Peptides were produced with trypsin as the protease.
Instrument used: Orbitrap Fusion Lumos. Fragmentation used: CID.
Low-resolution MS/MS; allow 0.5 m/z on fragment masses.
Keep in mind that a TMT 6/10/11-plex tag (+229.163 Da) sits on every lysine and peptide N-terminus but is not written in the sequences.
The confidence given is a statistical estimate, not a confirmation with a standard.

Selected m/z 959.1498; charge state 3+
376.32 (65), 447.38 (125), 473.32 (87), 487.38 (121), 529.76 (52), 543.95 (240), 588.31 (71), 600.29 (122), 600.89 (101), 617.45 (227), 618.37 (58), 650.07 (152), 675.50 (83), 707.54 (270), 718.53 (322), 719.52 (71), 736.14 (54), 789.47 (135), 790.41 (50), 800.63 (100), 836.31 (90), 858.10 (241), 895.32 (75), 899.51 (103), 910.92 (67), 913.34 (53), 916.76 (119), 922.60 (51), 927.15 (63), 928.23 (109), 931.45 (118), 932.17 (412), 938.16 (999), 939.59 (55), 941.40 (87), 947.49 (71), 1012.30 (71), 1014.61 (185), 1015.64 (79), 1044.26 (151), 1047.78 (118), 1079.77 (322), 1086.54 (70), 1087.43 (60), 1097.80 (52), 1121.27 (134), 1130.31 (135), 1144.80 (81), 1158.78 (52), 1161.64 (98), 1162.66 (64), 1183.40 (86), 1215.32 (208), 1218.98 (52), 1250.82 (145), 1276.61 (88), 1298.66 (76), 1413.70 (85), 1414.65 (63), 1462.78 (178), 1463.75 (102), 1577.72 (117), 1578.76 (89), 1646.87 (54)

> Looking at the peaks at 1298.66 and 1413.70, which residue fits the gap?
Between the peaks lies a gap of 115.04, matching aspartate (D), for which the residue mass is 115.03.

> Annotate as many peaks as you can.
376.32 = y1 | 447.38 = y2 | 473.32 = b3 | 487.38 = b7(2+) | 543.95 = b8(2+) | 588.31 = b4 | 600.29 = b9(2+) | 617.45 = y4 | 618.37 = y4 M+1 | 650.07 = b10(2+) | 707.54 = b11(2+) | 718.53 = y5 | 719.52 = y5 M+1 | 736.14 = b12(2+) | 789.47 = y6 or y14(2+) | 800.63 = b13(2+) | 836.31 = b6 | 858.10 = b14(2+) | 922.60 = b15-H2O(2+) | 931.45 = b15(2+) | 939.59 = y8-H2O | 1014.61 = y9 | 1015.64 = y9 M+1 | 1044.26 = b18(2+) | 1079.77 = b19(2+) | 1086.54 = b8 | 1087.43 = b8 M+1 | 1121.27 = b20-H2O(2+) | 1130.31 = b20(2+) | 1144.80 = y20(2+) | 1158.78 = b21(2+) | 1161.64 = y10 | 1162.66 = y10 M+1 | 1215.32 = b22(2+) | 1250.82 = b23(2+) or y22-H2O(2+) | 1276.61 = y11 | 1298.66 = b10 | 1413.70 = b11 | 1414.65 = b11 M+1 | 1462.78 = y13 | 1463.75 = y13 M+1 | 1577.72 = y14 | 1578.76 = y14 M+1

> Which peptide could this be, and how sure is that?
GADDTM[Oxidation]HILVDGEDM[Oxidation]GPAATGIAK (secure, 99%)

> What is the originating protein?
Neuralized-like protein 4 (NEURL4, Q96JN8), residues 1043 to 1066.